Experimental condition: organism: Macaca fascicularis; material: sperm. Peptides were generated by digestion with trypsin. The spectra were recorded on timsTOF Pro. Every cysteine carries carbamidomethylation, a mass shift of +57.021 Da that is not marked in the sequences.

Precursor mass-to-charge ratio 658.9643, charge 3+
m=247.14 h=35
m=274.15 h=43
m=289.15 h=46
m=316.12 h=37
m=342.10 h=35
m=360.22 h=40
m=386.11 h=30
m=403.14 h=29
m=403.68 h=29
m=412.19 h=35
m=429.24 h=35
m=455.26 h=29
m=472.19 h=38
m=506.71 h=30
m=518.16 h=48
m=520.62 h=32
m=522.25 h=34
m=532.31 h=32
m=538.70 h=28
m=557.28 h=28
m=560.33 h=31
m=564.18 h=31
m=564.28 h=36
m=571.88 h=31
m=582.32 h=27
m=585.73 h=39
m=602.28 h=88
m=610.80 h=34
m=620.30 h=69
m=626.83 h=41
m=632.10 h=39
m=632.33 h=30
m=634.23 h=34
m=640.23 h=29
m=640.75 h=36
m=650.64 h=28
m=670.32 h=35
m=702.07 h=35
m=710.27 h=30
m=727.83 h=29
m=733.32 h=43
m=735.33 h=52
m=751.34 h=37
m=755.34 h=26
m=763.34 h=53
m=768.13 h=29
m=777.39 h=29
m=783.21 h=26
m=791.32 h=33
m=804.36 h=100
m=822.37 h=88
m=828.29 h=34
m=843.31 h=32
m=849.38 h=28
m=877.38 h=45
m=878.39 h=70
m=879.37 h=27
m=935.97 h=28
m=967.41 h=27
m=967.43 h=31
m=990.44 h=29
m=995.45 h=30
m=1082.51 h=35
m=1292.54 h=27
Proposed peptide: VFICENNLYAMGTSAER (prob. 90%)
Chemical formula: C84H131N23O28S2
Bonds covered: 7 of 16
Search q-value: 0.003
Order not fixed by the main ion series: V1-F2, C4-N6, L8-Y9, G12-R17
Explained peaks:
m=247.14 h=35 = b2
m=274.15 h=43 = unassigned
m=289.15 h=46 = unassigned
m=316.12 h=37 = unassigned
m=342.10 h=35 = unassigned
m=360.22 h=40 = b3
m=386.11 h=30 = unassigned
m=403.14 h=29 = unassigned
m=403.68 h=29 = unassigned
m=412.19 h=35 = unassigned
m=429.24 h=35 = unassigned
m=455.26 h=29 = unassigned
m=472.19 h=38 = unassigned
m=506.71 h=30 = unassigned
m=518.16 h=48 = unassigned
m=520.62 h=32 = unassigned
m=522.25 h=34 = unassigned
m=532.31 h=32 = unassigned
m=538.70 h=28 = unassigned
m=557.28 h=28 = unassigned
m=560.33 h=31 = unassigned
m=564.18 h=31 = unassigned
m=564.28 h=36 = unassigned
m=571.88 h=31 = unassigned
m=582.32 h=27 = unassigned
m=585.73 h=39 = unassigned
m=602.28 h=88 = y6-H2O
m=610.80 h=34 = unassigned
m=620.30 h=69 = y6
m=626.83 h=41 = unassigned
m=632.10 h=39 = unassigned
m=632.33 h=30 = unassigned
m=634.23 h=34 = unassigned
m=640.23 h=29 = unassigned
m=640.75 h=36 = unassigned
m=650.64 h=28 = unassigned
m=670.32 h=35 = unassigned
m=702.07 h=35 = unassigned
m=710.27 h=30 = unassigned
m=727.83 h=29 = unassigned
m=733.32 h=43 = y7-H2O
m=735.33 h=52 = unassigned
m=751.34 h=37 = y7
m=755.34 h=26 = unassigned
m=763.34 h=53 = b6
m=768.13 h=29 = unassigned
m=777.39 h=29 = unassigned
m=783.21 h=26 = unassigned
m=791.32 h=33 = unassigned
m=804.36 h=100 = y8-H2O
m=822.37 h=88 = y8
m=828.29 h=34 = unassigned
m=843.31 h=32 = unassigned
m=849.38 h=28 = unassigned
m=877.38 h=45 = b7
m=878.39 h=70 = unassigned
m=879.37 h=27 = unassigned
m=935.97 h=28 = unassigned
m=967.41 h=27 = unassigned
m=967.43 h=31 = y9-H2O
m=990.44 h=29 = unassigned
m=995.45 h=30 = unassigned
m=1082.51 h=35 = unassigned
m=1292.54 h=27 = unassigned